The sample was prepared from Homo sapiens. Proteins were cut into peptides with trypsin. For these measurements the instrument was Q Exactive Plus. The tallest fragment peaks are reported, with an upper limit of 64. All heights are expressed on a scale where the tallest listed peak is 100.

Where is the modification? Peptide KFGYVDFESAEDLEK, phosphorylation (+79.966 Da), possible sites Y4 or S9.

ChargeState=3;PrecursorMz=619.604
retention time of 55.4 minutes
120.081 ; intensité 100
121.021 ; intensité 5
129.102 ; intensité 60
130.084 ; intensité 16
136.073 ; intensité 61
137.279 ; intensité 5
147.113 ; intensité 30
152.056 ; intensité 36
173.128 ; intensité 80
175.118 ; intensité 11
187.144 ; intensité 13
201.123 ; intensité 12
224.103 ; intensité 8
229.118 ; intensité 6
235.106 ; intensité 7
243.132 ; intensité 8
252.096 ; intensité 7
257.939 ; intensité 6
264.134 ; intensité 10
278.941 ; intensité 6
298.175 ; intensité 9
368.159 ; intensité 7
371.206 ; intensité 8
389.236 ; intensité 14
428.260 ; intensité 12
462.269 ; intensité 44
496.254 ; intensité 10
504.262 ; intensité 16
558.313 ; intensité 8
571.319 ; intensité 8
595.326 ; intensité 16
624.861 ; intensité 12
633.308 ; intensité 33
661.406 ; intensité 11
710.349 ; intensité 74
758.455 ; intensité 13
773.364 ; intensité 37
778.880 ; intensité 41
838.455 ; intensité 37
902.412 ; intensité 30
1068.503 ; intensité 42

The peptide is KFGYVDFES(ph)AEDLEK, with the modification on S9. S9 fits b4 at 496.254, b5 at 595.326 and b6 at 710.349; the alternative, Y4, fails to.

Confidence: almost certain
Annotated peaks:
| m/z | ion |
|---|---|
| 120.081 | immonium F |
| 129.102 | y1-18 |
| 130.084 | y1-17 |
| 147.113 | y1 |
| 201.123 | int DL-28 |
| 229.118 | int DL |
| 243.132 | int LE |
| 368.159 | int FGY |
| 389.236 | y3 |
| 496.254 | b4 |
| 504.262 | y4 |
| 595.326 | b5 |
| 633.308 | y5 |
| 710.349 | b6 |
| 773.364 | y7-98 |
| 902.412 | y8-98 |